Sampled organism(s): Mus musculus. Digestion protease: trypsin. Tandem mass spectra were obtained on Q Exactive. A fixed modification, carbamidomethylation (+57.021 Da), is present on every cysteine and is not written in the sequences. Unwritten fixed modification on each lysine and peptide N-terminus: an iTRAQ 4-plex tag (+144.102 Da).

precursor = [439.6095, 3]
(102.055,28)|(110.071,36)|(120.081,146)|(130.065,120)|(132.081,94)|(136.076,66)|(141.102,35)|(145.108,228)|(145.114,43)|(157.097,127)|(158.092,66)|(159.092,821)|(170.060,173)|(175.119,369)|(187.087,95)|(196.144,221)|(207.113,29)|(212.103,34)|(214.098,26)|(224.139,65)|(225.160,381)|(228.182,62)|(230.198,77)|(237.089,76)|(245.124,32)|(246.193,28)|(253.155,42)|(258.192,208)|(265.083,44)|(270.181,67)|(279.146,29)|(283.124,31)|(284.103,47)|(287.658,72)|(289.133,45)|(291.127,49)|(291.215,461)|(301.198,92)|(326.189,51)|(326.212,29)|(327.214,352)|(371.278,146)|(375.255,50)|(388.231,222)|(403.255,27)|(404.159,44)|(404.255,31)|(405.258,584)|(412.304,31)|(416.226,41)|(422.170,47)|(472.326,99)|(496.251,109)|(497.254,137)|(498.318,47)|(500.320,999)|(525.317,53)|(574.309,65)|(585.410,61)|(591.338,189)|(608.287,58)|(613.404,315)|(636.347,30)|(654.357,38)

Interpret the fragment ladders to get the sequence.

Converting the precursor at m/z 439.6095 (3+) to neutral mass gives 1315.807 Da.

y series read C-terminus first; origin at water plus a proton (19.018):
y1 291.215: +272.197 = K(+144.10)
y2 405.258: +114.043 = N
y3 591.338: +186.080 = W
Interval from the last y ion to the full peptide (MH+): 725.48 = a gap that this step does not resolve

Reading from the N-terminal end, the b series starts at a proton (1.007):
b1 258.192: +257.185 = L/I with the terminal +144.10
b2 371.278: +113.086 = L/I
b3 500.320: +129.042 = E
b4 613.404: +113.084 = L/I

The complement of y 591.338 lies 113.08 from b 613.404: L/I

The matched peptide is LLELLWNK, calculated mass 1315.811 Da. Note that the steps do not separate L from I.

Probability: 0.99
Fragment matches:
Imm-E	102.055
whole tag	145.108
Imm-W	159.092
a1+	230.198
b1+	258.192
y3-NH3++	287.658
y1+	291.215
b2+	371.278
y2-NH3+	388.231
y2+	405.258
a3+	472.326
b3+	500.320
y3-NH3+	574.309
a4+	585.410
y3+	591.338
b4+	613.404